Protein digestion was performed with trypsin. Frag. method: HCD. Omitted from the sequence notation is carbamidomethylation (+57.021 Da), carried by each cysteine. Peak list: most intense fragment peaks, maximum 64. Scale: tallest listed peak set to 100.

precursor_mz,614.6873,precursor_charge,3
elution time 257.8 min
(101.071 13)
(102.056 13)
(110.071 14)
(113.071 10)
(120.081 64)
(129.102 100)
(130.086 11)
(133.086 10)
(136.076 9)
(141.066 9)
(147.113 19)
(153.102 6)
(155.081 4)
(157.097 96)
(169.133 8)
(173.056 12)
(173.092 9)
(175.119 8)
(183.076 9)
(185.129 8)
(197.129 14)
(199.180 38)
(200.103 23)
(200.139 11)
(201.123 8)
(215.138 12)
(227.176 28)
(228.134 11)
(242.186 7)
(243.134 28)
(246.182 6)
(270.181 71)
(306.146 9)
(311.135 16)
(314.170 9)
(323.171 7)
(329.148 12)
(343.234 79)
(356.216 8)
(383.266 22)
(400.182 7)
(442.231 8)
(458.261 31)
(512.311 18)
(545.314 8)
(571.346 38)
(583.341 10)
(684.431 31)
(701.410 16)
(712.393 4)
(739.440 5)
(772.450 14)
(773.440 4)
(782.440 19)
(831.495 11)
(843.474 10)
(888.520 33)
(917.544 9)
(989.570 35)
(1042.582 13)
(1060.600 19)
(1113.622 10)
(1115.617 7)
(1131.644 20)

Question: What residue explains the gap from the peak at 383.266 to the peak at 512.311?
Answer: The spacing comes out at 129.045. That corresponds to glutamate (E), residue mass 129.043.

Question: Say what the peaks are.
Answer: 101.071 = Imm-Q, 102.056 = Imm-E, 120.081 = Imm-F, 129.102 = a1, 130.086 = y1-NH3, 147.113 = y1, 155.081 = internal AT-H2O, 157.097 = b1, 169.133 = internal PV-CO, 173.092 = internal AT, 197.129 = internal PV, 199.180 = internal LL-CO, 200.103 = internal AQ, 215.138 = internal LE-CO, 227.176 = internal LL, 242.186 = a2, 243.134 = internal LE, 246.182 = y2, 270.181 = b2, 306.146 = internal TGF, 311.135 = internal EAQ-H2O, 314.170 = internal LEA, 329.148 = internal EAQ, 343.234 = y3, 356.216 = internal LLE, 383.266 = b3, 400.182 = internal EAQA, 442.231 = internal LEAQ, 458.261 = y4, 512.311 = b4, 571.346 = y5, 583.341 = b5, 684.431 = y6, 782.440 = b7, 831.495 = y7, 843.474 = y16++, 888.520 = y8, 989.570 = y9, 1060.600 = y10, 1113.622 = y11-H2O, 1131.644 = y11

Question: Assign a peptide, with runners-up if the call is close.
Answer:
1) (+43.01)-LLLEAQAATGFLLDPVK, very high

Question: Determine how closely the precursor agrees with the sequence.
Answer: The calculated m/z comes out at 614.6839, for an error of +5.5 ppm.

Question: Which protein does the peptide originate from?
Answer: Plectin (PLEC, Q15149), residues 3859 to 3875.